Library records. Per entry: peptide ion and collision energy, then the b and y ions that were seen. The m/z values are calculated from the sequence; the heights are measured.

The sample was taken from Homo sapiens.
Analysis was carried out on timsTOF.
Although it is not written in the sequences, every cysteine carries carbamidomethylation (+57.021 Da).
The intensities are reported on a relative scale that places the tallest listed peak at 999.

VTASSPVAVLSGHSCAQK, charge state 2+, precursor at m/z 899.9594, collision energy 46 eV
- (1440.726 999) [y14]
- (1353.694 364) [y13]
- (1256.642 285) [y12]
- (1157.573 485) [y11]
- (1086.536 235) [y10]
- (987.468 271) [y9]
- (925.535 378) [b10]
- (874.384 421) [y8]
- (812.451 392) [b9]
- (787.352 378) [y7]
- (730.330 328) [y6]
- (593.271 314) [y5]
- (506.239 235) [y4]
- (446.225 564) [b5]
- (359.193 478) [b4]

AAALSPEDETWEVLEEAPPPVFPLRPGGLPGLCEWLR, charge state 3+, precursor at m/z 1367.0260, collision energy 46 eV
- (1354.694 559) [y12]
- (1350.720 244) [y24²⁺]
- (1294.178 283) [y23²⁺]
- (1129.617 999) [y20²⁺]
- (1032.564 425) [y18²⁺]
- (934.504 959) [y16²⁺]
- (860.969 684) [y15²⁺]
- (414.235 724) [b5]

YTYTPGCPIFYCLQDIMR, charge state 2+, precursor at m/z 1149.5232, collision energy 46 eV
- (1245.575 356) [y9]
- (1200.539 356) [b10]
- (1098.507 380) [y8]
- (935.444 310) [y7]
- (775.413 999) [y6]
- (529.229 681) [b4]
- (428.182 844) [b3]

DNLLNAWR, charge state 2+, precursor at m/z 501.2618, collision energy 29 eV
- (772.446 154) [y6]
- (659.362 999) [y5]
- (641.325 235) [b6]
- (546.278 361) [y4]
- (456.245 389) [b4]
- (432.235 449) [y3]
- (361.198 350) [y2]
- (343.161 203) [b3]
- (230.077 315) [b2]

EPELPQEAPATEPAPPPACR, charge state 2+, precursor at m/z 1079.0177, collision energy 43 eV
- (1263.615 411) [y12]
- (1163.558 250) [b11]
- (994.477 698) [y9]
- (894.420 999) [b8]
- (865.435 507) [y8]
- (697.345 800) [y6]
- (694.341 470) [b6]
- (503.239 970) [y4]
- (469.229 933) [b4]

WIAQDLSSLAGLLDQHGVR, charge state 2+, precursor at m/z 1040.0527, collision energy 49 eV
- (1465.812 686) [y14]
- (1368.752 999) [b13]
- (1352.728 313) [y13]
- (1265.696 434) [y12]
- (1255.668 348) [b12]
- (1178.664 608) [y11]
- (1142.584 704) [b11]
- (1085.563 504) [b10]
- (1065.580 356) [y10]
- (1014.525 235) [b9]
- (994.543 400) [y9]
- (937.521 521) [y8]
- (901.441 686) [b8]
- (824.437 582) [y7]
- (727.377 764) [b6]
- (614.293 869) [b5]
- (596.326 408) [y5]
- (499.266 365) [b4]
- (468.268 625) [y4]
- (371.208 704) [b3]

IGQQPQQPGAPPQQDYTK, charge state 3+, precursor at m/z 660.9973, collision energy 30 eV
- (1201.585 161) [y11]
- (1005.511 322) [b10]
- (976.473 279) [y8]
- (879.421 424) [y7]
- (780.400 177) [b7]
- (777.881 242) [y14²⁺]
- (652.341 344) [b6]
- (601.296 999) [y11²⁺]
- (488.740 714) [y8²⁺]
- (427.230 967) [b4]
- (299.171 301) [b3]

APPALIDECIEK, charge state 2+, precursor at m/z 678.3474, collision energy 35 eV
- (1187.598 327) [y10]
- (967.455 209) [b9]
- (906.424 108) [y7]
- (678.382 224) [b7]
- (678.313 291) [y5]
- (337.187 999) [b4]
- (266.150 277) [b3]

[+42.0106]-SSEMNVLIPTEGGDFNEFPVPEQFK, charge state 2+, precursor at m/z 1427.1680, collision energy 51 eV
- (1619.726 119) [b15]
- (1610.749 157) [y14]
- (1114.545 386) [b10]
- (1013.497 250) [b9]
- (991.525 212) [y8]
- (916.444 999) [b8]
- (844.456 554) [y7]
- (803.360 543) [b7]
- (747.404 195) [y6]
- (690.276 212) [b6]
- (648.335 190) [y5]
- (591.208 554) [b5]
- (477.165 261) [b4]
- (422.240 168) [y3]
- (294.181 190) [y2]

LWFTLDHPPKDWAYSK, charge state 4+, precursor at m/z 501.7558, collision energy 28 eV
- (1091.552 415) [y9]
- (994.499 556) [y8]
- (852.923 424) [y14²⁺]
- (779.388 424) [y13²⁺]
- (769.352 519) [y6]
- (728.865 490) [y12²⁺]
- (672.323 829) [y11²⁺]
- (654.325 726) [y5]
- (548.287 679) [b4]
- (546.280 735) [y9²⁺]
- (497.753 999) [y8²⁺]
- (468.245 349) [y4]
- (397.208 716) [y3]
- (300.171 942) [b2]

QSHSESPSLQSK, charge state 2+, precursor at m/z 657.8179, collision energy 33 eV
- (1099.538 551) [y10]
- (962.479 612) [y9]
- (953.432 551) [b9]
- (875.447 482) [y8]
- (746.404 801) [y7]
- (659.372 465) [y6]
- (475.287 999) [y4]